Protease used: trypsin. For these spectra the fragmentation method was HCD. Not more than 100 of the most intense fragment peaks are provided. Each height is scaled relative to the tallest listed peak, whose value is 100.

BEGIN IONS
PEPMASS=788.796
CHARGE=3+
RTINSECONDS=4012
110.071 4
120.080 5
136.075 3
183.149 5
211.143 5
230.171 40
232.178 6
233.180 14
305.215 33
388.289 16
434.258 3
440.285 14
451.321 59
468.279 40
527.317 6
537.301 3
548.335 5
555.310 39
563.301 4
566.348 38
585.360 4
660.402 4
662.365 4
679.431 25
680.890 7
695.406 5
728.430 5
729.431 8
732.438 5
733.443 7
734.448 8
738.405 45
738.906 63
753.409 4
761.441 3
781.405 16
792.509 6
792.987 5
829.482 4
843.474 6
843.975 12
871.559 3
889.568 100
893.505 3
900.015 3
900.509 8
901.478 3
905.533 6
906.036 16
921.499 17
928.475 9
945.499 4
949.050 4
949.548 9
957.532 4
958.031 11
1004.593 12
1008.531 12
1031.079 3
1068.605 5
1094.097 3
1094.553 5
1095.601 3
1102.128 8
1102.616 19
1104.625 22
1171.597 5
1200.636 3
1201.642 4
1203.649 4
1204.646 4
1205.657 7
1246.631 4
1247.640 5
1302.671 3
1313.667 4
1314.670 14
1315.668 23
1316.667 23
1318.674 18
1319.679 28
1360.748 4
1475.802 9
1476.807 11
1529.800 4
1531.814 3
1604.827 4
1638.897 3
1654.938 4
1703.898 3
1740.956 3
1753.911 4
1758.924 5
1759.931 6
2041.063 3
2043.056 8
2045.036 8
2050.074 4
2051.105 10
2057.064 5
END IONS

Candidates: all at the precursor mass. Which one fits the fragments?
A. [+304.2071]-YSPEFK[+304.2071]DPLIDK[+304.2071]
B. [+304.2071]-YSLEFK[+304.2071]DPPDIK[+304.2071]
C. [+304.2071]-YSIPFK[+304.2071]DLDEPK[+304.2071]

Answer: A

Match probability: 0.99
Explained peaks:
m/z 451.321: y1
m/z 566.348: y2
m/z 679.431: y3
m/z 792.509: y4
m/z 889.568: y5
m/z 1004.593: y6
m/z 905.533: y10²⁺
m/z 949.050: y11²⁺
m/z 468.279: b1
m/z 555.310: b2
m/z 781.405: b4
m/z 928.475: b5
m/z 680.890: b6²⁺
m/z 1475.802: b7
m/z 738.405: b7²⁺
m/z 843.474: b9²⁺
m/z 900.015: b10²⁺
m/z 957.532: b11²⁺
m/z 548.335: y2-H2O
m/z 871.559: y5-H2O
m/z 537.301: b2-H2O
m/z 440.285: a1
m/z 527.317: a2
m/z 753.409: a4
m/z 183.149: PL-CO internal
m/z 211.143: PL internal
m/z 695.406: FK[+304.2071]D internal
m/z 921.499: PEFK[+304.2071]D internal
m/z 120.080: Imm-F
m/z 136.075: Imm-Y
m/z 305.215: tag ion
m/z 738.906: b7²⁺ 13C
m/z 949.548: y11²⁺ 13C
m/z 1476.807: b7 13C